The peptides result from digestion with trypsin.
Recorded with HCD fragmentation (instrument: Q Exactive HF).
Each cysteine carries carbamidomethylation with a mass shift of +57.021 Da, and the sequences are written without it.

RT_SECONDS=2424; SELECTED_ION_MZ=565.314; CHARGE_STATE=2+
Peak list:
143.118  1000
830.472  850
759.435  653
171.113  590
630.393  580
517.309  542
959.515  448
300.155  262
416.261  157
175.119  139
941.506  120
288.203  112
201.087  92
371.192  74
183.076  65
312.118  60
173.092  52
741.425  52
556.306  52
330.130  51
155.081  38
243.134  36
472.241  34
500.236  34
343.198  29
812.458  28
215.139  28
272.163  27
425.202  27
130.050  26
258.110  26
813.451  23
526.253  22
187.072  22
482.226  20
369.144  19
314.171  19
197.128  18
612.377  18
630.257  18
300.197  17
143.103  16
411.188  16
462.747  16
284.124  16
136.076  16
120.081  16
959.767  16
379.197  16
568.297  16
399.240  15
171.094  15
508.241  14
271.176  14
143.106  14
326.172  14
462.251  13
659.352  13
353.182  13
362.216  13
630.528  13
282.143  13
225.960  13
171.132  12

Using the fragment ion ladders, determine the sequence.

With m/z 565.314 and charge 2+, the precursor has a neutral mass of 1128.613 Da.

The y ladder begins at 19.018 (water plus a proton) and is read from the C-terminus:
y1 175.119: +156.101 = R
y2 288.203: +113.084 = L/I
y3 416.261: +128.058 = Q
y4 517.309: +101.048 = T
y5 630.393: +113.084 = L/I
y6 759.435: +129.042 = E
y7 830.472: +71.037 = A
y8 959.515: +129.043 = E
What remains between the final y ion and the whole peptide (MH+)? 170.11 = a gap that may be A + V, or G + L/I (this step gives no order)

The b-ion series, read from the N-terminus, with a start of 1.007 (one proton):
b2 171.113: +170.106 = a gap that may be A + V, or G + L/I (this step gives no order)
b3 300.155: +129.042 = E
b4 371.192: +71.037 = A
b5 500.236: +129.044 = E

These steps get as far as [170.106]EAELTQLR, leaving the gaps open. Any L could be I.

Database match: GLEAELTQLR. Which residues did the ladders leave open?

The gap of 170.106 is GL, calculated 170.106.
Total: 1128.614 Da calculated, 1128.613 Da from the precursor.

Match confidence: very high, 99%
Annotated peaks: a2 (143.12); y7 (830.47); y6 (759.44); b2 (171.11); y5 (630.39); y4 (517.31); y8 (959.52); b3 (300.16); y3 (416.26); y1 (175.12); y8-H2O (941.51); y2 (288.20); internal-EA (201.09); b4 (371.19); internal-EA-H2O (183.08); internal-EAE-H2O (312.12); internal-EA-CO (173.09); y6-H2O (741.43); parent-H2O^2 (556.31); internal-EAE (330.13); internal-LE (243.13); a5 (472.24); b5 (500.24); a4 (343.20); y7-H2O (812.46); internal-LT (215.14); a3 (272.16); y7-NH3 (813.45); b5-H2O (482.23); internal-LEA (314.17); internal-LT-H2O (197.13); y5-H2O (612.38); y2-NH3 (271.18); b4-H2O (353.18); b3-H2O (282.14)